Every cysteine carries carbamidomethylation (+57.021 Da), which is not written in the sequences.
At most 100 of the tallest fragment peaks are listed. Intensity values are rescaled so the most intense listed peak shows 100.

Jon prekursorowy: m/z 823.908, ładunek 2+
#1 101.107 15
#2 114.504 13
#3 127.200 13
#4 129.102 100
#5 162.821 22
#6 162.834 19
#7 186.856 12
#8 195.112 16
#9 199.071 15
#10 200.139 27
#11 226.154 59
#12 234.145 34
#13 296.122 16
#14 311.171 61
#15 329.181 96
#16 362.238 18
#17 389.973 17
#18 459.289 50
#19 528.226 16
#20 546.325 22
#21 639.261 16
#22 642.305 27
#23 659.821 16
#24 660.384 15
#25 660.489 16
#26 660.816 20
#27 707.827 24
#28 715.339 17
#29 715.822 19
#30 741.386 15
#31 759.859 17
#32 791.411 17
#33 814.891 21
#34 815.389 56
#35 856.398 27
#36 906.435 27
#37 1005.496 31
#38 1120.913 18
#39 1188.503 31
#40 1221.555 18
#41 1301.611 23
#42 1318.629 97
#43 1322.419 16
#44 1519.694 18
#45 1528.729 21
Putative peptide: KAEPSEVDMNSPKSK (confidence 99%)
Monoisotopic mass: 1645.7981 Da | Share of listed intensity explained: 76% | Cleavages seen: 11 of 14 | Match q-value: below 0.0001 | Organism: Homo sapiens | Observed mass: 1645.801 Da | Order taken from the database: S5-E6, M9-N10, S14-K15
Fragment matches: 234.15 y_2+; 362.24 y_3+; 459.29 y_4+; 546.33 y_5+; 791.41 y_7+; 906.44 y_8+; 1005.50 y_9+; 1221.56 y_11+; 1318.63 y_12+; 659.82 y_12++; 759.86 y_14++; 200.14 b_2+; 329.18 b_3+; 642.31 b_6+; 741.39 b_7+; 856.40 b_8+; 1188.50 b_11+; 129.10 y_1-H2O+; 1301.61 y_12-NH3+; 715.34 y_13-H2O++; 715.82 y_13-NH3++; 311.17 b_3-H2O+; 101.11 a_1+; 814.89 prec-H2O++; 815.39 prec-NH3++; 226.15 int(PK); 528.23 int(PSEVD)

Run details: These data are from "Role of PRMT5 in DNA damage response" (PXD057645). Species: Homo sapiens. Sample conditions: treatment: untreated. Digestion enzyme: trypsin. Fragmentation: HCD; instrument: Orbitrap Exploris 240.